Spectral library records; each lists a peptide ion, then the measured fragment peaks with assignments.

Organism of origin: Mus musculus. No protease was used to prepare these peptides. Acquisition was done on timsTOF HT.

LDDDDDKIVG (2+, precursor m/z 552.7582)
(183.108 0.06)
(229.117 0.27) b2+
(244.127 0.10) int(DK)
(341.260 0.06)
(344.140 0.09) b3+
(345.152 0.09)
(346.087 0.13) int(DDD)
(356.728 0.09)
(387.199 0.08)
(391.110 0.07)
(400.158 0.10) b7-H2O++
(416.287 0.06) y4+
(421.015 0.10)
(428.715 0.07)
(443.113 0.07)
(451.711 0.26)
(461.114 0.17) int(DDDD)
(466.238 0.12)
(472.244 0.09) int(DDKI)
(474.183 0.08) int(DDDK)
(476.956 0.06)
(490.977 0.06)
(501.242 0.15)
(501.743 0.15)
(514.296 0.10) y5-NH3+
(528.230 0.06)
(531.312 0.08) y5+
(543.032 0.06)
(558.133 0.06)
(569.260 0.06)
(571.201 0.17)
(571.312 0.10)
(574.205 0.12) b5+
(576.141 0.10)
(576.152 0.08)
(587.269 0.12)
(589.209 0.17)
(590.222 0.11)
(608.322 0.06)
(646.341 0.08) y6+
(661.060 0.07)
(668.369 0.06)
(686.236 0.09)
(686.344 0.12)
(689.225 0.23) b6+
(689.238 0.06)
(689.246 0.10)
(702.296 0.45)
(704.241 0.11)
(761.364 0.16) y7+
(761.377 0.06)
(774.373 0.06)
(789.321 0.08)
(791.234 0.07)
(799.317 0.18) b7-H2O+
(801.366 0.21)
(817.325 1.00) b7+
(876.398 0.52) y8+
(902.425 0.09)
(912.399 0.19) b8-H2O+
(916.387 0.23)
(916.408 0.07)
(930.411 0.89) b8+
(991.423 0.62) y9+
Est. probability: 99%

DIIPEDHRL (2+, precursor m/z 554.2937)
(201.123 0.09) a2+
(227.098 0.01)
(229.116 0.10) b2+
(298.184 0.02)
(324.195 0.01) b3-H2O+
(326.169 0.01) y5-H2O++
(327.152 0.04)
(340.661 0.02)
(342.127 0.02) int(PED)
(342.136 0.02)
(342.200 0.06) b3+
(375.189 0.02) y6-NH3++
(375.194 0.01)
(375.200 0.02)
(382.267 0.01)
(383.337 0.01)
(383.695 0.37) y6++
(390.217 0.01)
(404.831 0.01)
(408.232 0.01) y3-NH3+
(408.253 0.01)
(425.251 0.01)
(425.262 0.37) y3+
(432.233 0.01)
(440.241 0.07) y7++
(498.250 0.01)
(505.281 0.01)
(523.260 0.01) y4-NH3+
(540.291 0.12) y4+
(593.264 0.01)
(635.285 0.05)
(651.325 0.02) y5-H2O+
(652.306 0.01) y5-NH3+
(653.301 0.06)
(653.316 0.04)
(669.333 0.20) y5+
(670.328 0.03)
(670.352 0.02)
(707.299 0.01)
(731.349 0.01)
(749.356 0.05) y6-NH3+
(766.385 1.00) y6+
(767.410 0.01)
(879.467 0.11) y7+
(880.481 0.01)
Est. probability: 99%

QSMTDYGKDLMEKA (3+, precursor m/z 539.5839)
(216.100 0.26) b2+
(230.109 0.16)
(233.093 0.18)
(384.274 0.15)
(384.639 0.15)
(409.587 0.16)
(409.869 0.16)
(412.689 0.17)
(413.148 0.37)
(431.160 0.29) b4-NH3+
(441.915 0.22)
(446.232 0.24) y8++
(466.043 0.19)
(478.235 0.19) y4+
(479.234 0.24)
(482.892 0.15)
(483.247 0.22)
(483.571 0.23)
(489.203 0.24) int(DLME)
(491.131 0.18)
(505.208 0.16) b9-NH3++
(509.901 0.24)
(518.769 0.16) y9-H2O++
(519.307 0.18)
(522.225 0.19)
(527.568 0.16)
(527.769 0.35) y9++
(527.906 0.55)
(528.567 0.33)
(531.747 0.17)
(533.581 1.00) p-H2O+++
(533.595 0.17)
(534.237 0.22)
(545.209 0.57) b5-H2O+
(555.018 0.15)
(581.783 0.23)
(585.282 0.62) y10++
(615.894 0.22)
(618.777 0.20)
(625.018 0.24)
(626.797 0.17) y11-H2O++
(627.274 0.18) b11-NH3++
(631.039 0.16)
(635.271 0.15)
(635.750 0.21)
(635.805 0.76) y11++
(637.302 0.18)
(678.297 0.28)
(681.028 0.25)
(684.823 0.15)
(691.297 0.16) b12-H2O++
(691.790 0.27) b12-NH3++
(701.330 0.30) y12++
(701.339 0.15)
(706.338 0.35) y6+
(708.882 0.16)
(746.332 0.17)
(765.284 0.22) b7-H2O+
(765.296 0.16)
(765.343 0.15)
(801.358 0.20)
(834.444 0.17) y7+
(874.444 0.17) y8-NH3+
(891.462 0.21) y8+
Est. probability: 99%